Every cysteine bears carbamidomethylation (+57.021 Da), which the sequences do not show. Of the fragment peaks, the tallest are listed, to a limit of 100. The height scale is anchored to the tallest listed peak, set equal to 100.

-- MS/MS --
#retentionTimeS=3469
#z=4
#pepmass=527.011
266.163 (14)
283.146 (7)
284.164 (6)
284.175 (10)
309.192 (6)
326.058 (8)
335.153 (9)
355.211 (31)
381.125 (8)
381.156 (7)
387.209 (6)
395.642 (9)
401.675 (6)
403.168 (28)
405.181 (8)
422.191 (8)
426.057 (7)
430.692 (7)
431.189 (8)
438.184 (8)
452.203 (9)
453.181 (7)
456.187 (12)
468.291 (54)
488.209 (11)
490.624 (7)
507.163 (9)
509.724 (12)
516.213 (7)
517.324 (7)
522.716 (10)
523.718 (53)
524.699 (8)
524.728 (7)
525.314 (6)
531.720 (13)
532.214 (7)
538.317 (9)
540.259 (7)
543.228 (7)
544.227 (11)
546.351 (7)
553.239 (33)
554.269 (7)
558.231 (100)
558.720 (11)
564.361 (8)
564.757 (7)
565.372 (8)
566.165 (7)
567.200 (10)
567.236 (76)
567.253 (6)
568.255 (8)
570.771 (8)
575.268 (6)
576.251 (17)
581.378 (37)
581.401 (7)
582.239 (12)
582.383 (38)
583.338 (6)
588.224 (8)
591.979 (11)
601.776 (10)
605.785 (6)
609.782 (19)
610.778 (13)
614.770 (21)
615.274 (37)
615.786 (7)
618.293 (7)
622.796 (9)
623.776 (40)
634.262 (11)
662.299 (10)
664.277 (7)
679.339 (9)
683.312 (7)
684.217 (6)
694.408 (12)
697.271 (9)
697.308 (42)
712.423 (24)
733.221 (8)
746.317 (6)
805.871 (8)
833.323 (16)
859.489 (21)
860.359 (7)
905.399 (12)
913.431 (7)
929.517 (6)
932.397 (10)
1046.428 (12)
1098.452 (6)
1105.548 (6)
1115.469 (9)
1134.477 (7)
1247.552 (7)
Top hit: ADEHQDHVNSIFMLLAHK
Assignment confidence: tentative, 50%
Could also be: ADEHQDHVNSIFMLIAHK (tentative, 50%)
Explained peaks for the first candidate:
mz,ion
266.16,y2-H2O
284.18,y2
355.21,y3
381.16,internal-HQD
453.18,b4
468.29,y4
523.72,b9++
558.23,b10-H2O++
558.72,b10-NH3++
564.36,y5-NH3
567.24,b10++
581.38,y5
614.77,b11-H2O++
615.27,b11-NH3++
623.78,b11++
697.31,b12++
712.42,y6
833.32,b7
859.49,y7
932.40,b8
1046.43,b9
1115.47,b10-H2O

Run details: Sample source (organism): Adineta vaga. Sample conditions: material: whole animal soluble protein extract. Protease used: trypsin. Instrument = timsTOF Pro.